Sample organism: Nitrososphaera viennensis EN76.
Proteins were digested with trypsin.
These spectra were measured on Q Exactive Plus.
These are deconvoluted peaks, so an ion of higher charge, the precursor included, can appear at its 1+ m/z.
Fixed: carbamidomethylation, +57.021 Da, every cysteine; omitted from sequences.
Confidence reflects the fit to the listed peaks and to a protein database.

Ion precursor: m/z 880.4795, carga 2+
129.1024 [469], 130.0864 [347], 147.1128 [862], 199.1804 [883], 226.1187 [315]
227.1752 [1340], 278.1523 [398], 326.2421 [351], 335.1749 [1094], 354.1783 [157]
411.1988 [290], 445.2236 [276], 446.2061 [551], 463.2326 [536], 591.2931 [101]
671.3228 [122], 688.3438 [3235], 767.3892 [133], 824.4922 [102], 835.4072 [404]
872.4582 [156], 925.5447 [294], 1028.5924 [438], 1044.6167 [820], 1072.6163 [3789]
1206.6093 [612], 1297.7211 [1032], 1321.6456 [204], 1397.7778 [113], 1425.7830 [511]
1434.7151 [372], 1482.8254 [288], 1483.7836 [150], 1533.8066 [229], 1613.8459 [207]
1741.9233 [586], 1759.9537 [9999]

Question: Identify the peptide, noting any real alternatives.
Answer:
1) ILVIDRNTFPQQGMK	99%

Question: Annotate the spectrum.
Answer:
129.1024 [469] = y1-18, 130.0864 [347] = y1-17, 147.1128 [862] = y1, 199.1804 [883] = a2, 226.1187 [315] = internal PQ
227.1752 [1340] = b2, 278.1523 [398] = y2, 326.2421 [351] = b3, 335.1749 [1094] = y3, 354.1783 [157] = internal PQQ
411.1988 [290] = internal PQQG, 445.2236 [276] = y4-18, 446.2061 [551] = y4-17, 463.2326 [536] = y4, 591.2931 [101] = y5
671.3228 [122] = y6-17, 688.3438 [3235] = y6, 767.3892 [133] = y13(2+), 824.4922 [102] = b7, 835.4072 [404] = y7
872.4582 [156] = none, 925.5447 [294] = b8, 1028.5924 [438] = none, 1044.6167 [820] = a9, 1072.6163 [3789] = b9
1206.6093 [612] = y10, 1297.7211 [1032] = b11, 1321.6456 [204] = y11, 1397.7778 [113] = none, 1425.7830 [511] = b12
1434.7151 [372] = y12, 1482.8254 [288] = b13, 1483.7836 [150] = none, 1533.8066 [229] = y13, 1613.8459 [207] = b14
1741.9233 [586] = none, 1759.9537 [9999] = precursor

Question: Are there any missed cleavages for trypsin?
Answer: 1 in total, after R6.

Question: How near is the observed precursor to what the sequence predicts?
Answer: Against the calculated m/z of 880.4798, the error is -0.4 ppm.